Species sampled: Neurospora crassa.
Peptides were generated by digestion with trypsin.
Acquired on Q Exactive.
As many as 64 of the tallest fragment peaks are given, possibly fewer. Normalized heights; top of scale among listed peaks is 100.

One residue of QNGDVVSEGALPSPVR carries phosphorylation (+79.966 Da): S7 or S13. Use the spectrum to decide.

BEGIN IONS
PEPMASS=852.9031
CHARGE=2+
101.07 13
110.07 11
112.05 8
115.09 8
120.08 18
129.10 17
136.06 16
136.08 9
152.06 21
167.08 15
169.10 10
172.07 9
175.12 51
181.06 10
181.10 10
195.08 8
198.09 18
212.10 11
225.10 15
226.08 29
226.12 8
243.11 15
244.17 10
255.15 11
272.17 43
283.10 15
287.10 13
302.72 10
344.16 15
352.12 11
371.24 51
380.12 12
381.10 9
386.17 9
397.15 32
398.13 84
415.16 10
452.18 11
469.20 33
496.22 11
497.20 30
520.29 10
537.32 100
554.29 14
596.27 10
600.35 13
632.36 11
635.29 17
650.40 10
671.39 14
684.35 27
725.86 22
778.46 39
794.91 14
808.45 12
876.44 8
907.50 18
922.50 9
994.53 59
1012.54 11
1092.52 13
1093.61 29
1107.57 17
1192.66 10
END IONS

The site is S13: QNGDVVSEGALPS[+79.9663]PVR. For y5 at 635.29 and y8 at 876.44, S13 gives a match and placement on S7 gives none.

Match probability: 99%
Assignments: 101.07 is a1 | 172.07 is int. NG | 175.12 is y1 | 225.10 is b2-H2O | 226.08 is b2-NH3 | 243.11 is b2 | 283.10 is b3-NH3 | 287.10 is int. NGD | 371.24 is y3 | 386.17 is int. NGDV | 397.15 is b4-H2O | 398.13 is b4-NH3 | 415.16 is b4 | 496.22 is b5-H2O | 497.20 is b5-NH3 | 537.32 is y5-H3PO4 | 596.27 is b6-NH3 | 635.29 is y5 | 650.40 is y6-H3PO4 | 778.46 is y8-H3PO4 | 876.44 is y8 | 907.50 is y9-H3PO4 | 994.53 is y10-H3PO4 | 1092.52 is y10 | 1093.61 is y11-H3PO4 | 1192.66 is y12-H3PO4